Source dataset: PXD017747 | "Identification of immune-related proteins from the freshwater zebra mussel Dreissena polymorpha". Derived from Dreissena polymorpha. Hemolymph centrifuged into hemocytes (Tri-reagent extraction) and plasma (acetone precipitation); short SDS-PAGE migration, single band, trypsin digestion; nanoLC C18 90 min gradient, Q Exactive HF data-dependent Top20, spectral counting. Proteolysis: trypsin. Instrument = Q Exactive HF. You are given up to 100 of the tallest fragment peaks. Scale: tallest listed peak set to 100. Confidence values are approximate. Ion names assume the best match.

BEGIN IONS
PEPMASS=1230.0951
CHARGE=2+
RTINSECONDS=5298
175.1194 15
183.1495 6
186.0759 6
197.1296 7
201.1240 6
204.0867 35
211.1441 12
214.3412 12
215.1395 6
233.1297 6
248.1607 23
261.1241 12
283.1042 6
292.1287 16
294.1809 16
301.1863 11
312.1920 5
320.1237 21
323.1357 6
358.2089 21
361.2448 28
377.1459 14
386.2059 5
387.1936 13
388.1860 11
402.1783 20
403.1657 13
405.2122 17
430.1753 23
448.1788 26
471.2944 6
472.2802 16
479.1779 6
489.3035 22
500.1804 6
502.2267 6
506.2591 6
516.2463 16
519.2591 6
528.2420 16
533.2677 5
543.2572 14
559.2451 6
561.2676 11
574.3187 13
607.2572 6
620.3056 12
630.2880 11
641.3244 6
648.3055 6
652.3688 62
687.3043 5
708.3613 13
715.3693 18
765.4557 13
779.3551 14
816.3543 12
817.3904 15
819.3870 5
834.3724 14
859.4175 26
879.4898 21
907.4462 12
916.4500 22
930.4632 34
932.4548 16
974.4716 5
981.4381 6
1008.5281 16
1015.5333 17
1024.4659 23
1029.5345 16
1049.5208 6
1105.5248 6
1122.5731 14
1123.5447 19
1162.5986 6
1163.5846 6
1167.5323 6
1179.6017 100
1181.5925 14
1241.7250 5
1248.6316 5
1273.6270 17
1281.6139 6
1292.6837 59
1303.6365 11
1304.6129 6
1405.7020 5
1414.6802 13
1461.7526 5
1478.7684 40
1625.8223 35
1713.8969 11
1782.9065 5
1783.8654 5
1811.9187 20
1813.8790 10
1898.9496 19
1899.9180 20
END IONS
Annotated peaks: internal LT-18 at 197.1296, internal LS at 201.1240, internal LT at 215.1395, y2 at 248.1607, internal YQ at 292.1287, internal FGD at 320.1237, y3 at 361.2448, internal GFGD at 377.1459, internal IYQ at 405.2122, b5-18 at 430.1753, b5 at 448.1788, y4-18 at 471.2944, y4-17 at 472.2802, y4 at 489.3035, internal YQLT at 506.2591, internal NIYQ at 519.2591, b6-18 at 543.2572, b6 at 561.2676, a7 at 620.3056, b7-18 at 630.2880, b7 at 648.3055, y5 at 652.3688, b8-18 at 687.3043, y6 at 765.4557, b9-18 at 816.3543, b9 at 834.3724, y7 at 879.4898, b10 at 981.4381, y8 at 1008.5281, y9 at 1122.5731, b11 at 1167.5323, y10 at 1179.6017, y11 at 1292.6837, y12-17 at 1461.7526, y12 at 1478.7684, y13 at 1625.8223, y15 at 1811.9187, y16 at 1898.9496
Likeliest peptide: AGFGDLSGEFWLGNENIYQLTK
Match confidence: 0.99
Other candidates: none in contention
PTMs: none
Monoisotopic mass: 2458.1805 Da
Precursor error: -2.0 ppm
Bonds covered: 15 of 21
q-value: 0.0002
Stretches of unproven order: A1-D5, G8-E9, T21-K22